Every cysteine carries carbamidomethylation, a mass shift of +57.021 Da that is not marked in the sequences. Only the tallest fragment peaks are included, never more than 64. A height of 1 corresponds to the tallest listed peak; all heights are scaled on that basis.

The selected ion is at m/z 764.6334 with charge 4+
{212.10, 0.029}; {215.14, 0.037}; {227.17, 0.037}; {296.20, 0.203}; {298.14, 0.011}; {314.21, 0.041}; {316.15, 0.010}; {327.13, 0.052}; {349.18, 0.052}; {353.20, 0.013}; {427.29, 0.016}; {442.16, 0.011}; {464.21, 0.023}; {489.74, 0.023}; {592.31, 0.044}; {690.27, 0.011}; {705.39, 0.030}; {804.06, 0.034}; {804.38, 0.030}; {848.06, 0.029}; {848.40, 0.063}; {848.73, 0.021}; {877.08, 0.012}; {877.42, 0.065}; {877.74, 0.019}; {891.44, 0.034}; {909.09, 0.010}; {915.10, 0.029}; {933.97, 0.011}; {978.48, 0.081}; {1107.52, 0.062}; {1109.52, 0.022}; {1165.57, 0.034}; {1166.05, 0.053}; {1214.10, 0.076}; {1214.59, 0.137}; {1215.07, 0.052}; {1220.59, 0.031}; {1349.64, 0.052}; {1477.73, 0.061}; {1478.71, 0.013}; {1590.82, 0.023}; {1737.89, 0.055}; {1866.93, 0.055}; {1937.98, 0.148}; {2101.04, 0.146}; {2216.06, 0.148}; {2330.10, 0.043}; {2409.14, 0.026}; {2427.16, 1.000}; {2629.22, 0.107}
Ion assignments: 349.18 (y3 +SSR), 464.21 (y4 +D), 592.31 (y5 +K), 705.39 (y6 +I), 353.20 (y6++), 891.44 (y8 +GE), 978.48 (y9 +S), 489.74 (y9++), 1107.52 (y10 +E), 1220.59 (y11 +L), 1349.64 (y12 +E), 1477.73 (y13 +K), 1590.82 (y14 +L), 1737.89 (y15 +F), 1866.93 (y16 +E), 933.97 (y16++), 1937.98 (y17 +A), 2101.04 (y18 +Y), 2216.06 (y19 +D), 2330.10 (y20 +N), 1165.57 (y20++), 2427.16 (y21 +P), 1214.10 (y21++), 848.06 (y22+++ +D), 2629.22 (y23 +S), 877.08 (y23+++), 1478.71 (y26++ +TIL), 314.21 (b3 +VTI), 427.29 (b4 +L), 2409.14 (y21-H2O), 296.20 (b3-H2O), 215.14 (int TI), 227.17 (int IL), 298.14 (int LSD-H2O), 316.15 (int LSD), 327.13 (int DPN), 442.16 (int DPND), 690.27 (int PNDYAE)
Proposed peptides:
#1 VTILSDPNDYAEFLKELESGEIKDSSR, confident, 99%
Calculated monoisotopic mass: 3054.5033 Da
Precursor error: +0.4 ppm
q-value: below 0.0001
Source protein: MGS-like domain-containing protein (SMACR_05730, A0A8S8ZBR0)
Measured neutral mass: 3054.504 Da
Stretches of unproven order: T2-I3, G20-E21, S25-R27

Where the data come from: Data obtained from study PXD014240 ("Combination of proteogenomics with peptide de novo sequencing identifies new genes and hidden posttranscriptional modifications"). Sample organism: Sordaria macrospora. Sample details: strain: R19027 (wild type); genotype: wild type; genome: PRJNA391581; material: mycelium; time: 7 days; medium: BMM liquid medium; method: trypsin digestion, pH 8. Enzyme: trypsin.